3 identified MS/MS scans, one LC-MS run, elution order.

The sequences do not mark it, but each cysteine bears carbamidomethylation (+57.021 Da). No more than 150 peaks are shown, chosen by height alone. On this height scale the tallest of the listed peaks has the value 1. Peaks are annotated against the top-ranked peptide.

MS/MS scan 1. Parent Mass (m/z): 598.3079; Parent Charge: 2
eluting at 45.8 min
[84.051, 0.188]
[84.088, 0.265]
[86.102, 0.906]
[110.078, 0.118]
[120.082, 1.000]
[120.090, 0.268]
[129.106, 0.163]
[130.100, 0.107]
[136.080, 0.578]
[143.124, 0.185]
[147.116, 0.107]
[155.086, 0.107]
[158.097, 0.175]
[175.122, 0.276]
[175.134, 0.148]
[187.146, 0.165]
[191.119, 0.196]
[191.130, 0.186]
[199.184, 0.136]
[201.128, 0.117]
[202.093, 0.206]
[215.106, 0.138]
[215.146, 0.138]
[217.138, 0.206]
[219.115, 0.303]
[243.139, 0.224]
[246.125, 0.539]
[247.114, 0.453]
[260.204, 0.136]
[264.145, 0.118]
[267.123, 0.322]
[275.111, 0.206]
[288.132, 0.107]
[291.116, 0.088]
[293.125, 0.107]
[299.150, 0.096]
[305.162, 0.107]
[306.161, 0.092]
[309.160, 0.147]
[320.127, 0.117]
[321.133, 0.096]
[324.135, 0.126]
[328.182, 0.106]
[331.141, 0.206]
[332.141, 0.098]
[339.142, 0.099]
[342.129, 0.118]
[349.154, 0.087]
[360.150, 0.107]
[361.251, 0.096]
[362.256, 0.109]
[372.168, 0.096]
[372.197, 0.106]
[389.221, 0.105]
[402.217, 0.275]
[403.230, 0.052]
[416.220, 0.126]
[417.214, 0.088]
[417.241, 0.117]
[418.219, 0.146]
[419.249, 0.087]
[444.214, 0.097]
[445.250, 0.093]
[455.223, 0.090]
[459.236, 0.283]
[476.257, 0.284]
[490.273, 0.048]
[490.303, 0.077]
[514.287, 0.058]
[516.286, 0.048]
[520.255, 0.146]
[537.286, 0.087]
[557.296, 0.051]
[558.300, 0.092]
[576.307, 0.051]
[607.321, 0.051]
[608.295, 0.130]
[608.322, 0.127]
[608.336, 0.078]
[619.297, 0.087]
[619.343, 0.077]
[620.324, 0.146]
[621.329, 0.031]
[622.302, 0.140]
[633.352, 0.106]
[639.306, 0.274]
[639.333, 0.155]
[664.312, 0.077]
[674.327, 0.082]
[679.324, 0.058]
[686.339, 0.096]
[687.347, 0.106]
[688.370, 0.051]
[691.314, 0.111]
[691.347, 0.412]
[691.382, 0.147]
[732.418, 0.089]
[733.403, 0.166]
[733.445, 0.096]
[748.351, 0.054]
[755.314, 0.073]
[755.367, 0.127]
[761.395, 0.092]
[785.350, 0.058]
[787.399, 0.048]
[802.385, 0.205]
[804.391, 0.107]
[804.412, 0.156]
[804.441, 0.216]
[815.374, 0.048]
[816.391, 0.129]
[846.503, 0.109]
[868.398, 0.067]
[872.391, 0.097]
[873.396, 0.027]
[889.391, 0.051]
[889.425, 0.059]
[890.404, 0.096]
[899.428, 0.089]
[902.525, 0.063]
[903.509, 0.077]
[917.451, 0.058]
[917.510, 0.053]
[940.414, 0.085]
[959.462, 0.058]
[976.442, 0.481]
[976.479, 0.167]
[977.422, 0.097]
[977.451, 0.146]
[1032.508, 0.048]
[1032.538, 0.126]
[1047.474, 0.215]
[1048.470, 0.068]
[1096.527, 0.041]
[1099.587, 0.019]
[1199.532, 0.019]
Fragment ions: 120.082 is imm. F, 158.097 is y(1)-NH3, 175.122 is y(1), 215.106 is b(2), 520.255 is y(4)-NH3, 537.286 is y(4), 608.322 is y(5), 755.367 is y(6), 804.441 is y(7)-CH4SO
Interpretation: VDIIM(ox)ANFTR
Certainty: good
Next best: none
Probably mixed in: FASSYYGPFR/2 at m/z 597.78, with 219.115 is b(2), 419.249 is y(3), 639.333 is y(5), 873.396 is b(8), 889.425 is y(7), 976.479 is y(8)

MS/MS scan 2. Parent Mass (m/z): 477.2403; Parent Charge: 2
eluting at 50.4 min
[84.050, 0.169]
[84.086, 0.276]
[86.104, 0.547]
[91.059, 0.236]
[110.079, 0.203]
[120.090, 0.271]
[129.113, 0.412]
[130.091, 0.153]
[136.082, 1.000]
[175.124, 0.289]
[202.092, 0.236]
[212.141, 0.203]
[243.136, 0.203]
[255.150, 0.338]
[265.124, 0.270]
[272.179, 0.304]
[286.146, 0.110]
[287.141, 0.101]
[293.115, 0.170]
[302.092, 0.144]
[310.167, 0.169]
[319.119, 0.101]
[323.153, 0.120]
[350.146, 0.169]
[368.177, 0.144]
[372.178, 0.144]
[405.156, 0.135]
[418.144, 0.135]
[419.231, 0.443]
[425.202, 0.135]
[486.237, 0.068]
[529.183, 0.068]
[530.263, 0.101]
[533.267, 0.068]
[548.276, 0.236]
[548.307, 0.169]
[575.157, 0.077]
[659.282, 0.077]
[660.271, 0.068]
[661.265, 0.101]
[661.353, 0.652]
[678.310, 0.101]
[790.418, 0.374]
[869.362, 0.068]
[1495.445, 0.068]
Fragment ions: 129.113 is imm. R, 136.082 is a(1), 175.124 is y(1), 255.150 is y(2)-NH3, 265.124 is a(2), 272.179 is y(2), 293.115 is b(2), 372.178 is internal ELE, 419.231 is y(3), 530.263 is y(4)-H2O, 548.276 is y(4), 661.353 is y(5), 790.418 is y(6)
Interpretation: YELEFPR
Certainty: firm
Next best: none

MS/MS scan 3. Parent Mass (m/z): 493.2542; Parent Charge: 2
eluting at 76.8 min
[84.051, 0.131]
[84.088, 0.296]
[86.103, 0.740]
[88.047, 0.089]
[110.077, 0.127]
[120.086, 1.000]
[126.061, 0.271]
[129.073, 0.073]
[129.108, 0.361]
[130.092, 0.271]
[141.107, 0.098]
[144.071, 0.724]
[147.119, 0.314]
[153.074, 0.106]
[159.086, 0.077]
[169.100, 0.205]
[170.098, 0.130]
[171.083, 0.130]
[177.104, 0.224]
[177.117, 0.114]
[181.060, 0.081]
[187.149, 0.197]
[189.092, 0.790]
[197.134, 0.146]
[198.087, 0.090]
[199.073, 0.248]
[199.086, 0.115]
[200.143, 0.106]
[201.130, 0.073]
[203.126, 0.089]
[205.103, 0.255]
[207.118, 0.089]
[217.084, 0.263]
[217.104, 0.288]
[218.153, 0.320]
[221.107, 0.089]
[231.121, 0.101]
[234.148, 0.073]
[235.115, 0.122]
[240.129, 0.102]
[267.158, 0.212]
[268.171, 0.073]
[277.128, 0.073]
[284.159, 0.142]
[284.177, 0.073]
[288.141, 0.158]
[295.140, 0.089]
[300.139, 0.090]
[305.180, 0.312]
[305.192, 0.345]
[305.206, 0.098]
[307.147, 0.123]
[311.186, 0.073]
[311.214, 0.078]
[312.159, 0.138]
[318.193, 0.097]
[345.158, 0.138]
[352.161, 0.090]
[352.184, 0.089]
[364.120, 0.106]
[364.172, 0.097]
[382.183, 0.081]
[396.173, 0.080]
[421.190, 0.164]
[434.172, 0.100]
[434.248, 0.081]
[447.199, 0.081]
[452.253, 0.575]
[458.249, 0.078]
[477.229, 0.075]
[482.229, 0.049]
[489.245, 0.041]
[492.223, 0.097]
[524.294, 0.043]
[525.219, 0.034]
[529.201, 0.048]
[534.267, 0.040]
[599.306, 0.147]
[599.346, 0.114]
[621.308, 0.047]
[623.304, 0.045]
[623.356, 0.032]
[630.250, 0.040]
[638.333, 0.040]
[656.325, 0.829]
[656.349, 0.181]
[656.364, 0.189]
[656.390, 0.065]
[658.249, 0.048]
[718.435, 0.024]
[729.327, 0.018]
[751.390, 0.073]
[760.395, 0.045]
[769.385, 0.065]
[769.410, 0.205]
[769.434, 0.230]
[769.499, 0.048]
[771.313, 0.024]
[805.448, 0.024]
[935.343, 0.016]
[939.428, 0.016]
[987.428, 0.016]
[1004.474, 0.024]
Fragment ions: 130.092 is y(1)-NH3, 147.119 is y(1), 189.092 is a(2), 199.073 is b(2)-H2O, 200.143 is y(2)-H2O, 201.130 is y(2)-NH3, 217.084 is b(2), 218.153 is y(2), 305.180 is y(3), 312.159 is b(3)-H2O, 364.172 is internal FFS-H2O, 382.183 is internal FFS, 434.248 is y(4)-H2O, 452.253 is y(4), 534.267 is b(5), 638.333 is y(6)-H2O, 656.349 is y(6), 769.434 is y(7)
Interpretation: DTLGFFSAK
Certainty: firm
Next best: none

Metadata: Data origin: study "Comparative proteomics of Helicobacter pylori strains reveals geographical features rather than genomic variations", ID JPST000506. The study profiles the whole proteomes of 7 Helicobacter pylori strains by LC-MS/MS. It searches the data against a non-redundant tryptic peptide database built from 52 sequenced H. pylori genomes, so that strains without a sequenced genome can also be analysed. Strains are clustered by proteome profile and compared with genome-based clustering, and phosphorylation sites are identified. The protease used was trypsin.